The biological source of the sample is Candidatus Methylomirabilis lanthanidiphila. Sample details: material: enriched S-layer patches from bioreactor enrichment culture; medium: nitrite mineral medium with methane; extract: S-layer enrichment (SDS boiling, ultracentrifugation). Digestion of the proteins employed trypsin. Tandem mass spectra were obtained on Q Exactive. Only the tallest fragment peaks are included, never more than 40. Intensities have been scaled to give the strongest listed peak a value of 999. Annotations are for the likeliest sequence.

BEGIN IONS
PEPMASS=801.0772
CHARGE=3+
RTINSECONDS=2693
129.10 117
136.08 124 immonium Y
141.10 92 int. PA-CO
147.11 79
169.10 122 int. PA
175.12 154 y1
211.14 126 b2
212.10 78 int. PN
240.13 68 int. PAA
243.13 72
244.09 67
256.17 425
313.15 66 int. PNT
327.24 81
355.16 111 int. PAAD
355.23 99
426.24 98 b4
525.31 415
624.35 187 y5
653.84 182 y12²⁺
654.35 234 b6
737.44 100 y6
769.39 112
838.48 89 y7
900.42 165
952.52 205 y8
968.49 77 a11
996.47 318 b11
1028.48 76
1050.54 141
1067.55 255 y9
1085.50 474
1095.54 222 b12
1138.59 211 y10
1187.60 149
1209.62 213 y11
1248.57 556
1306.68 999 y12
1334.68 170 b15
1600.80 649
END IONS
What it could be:
  LPNTLS[Formyl]GGGGNVPAADNTLGTKYR - 75%
Observed mass: 2400.210 Da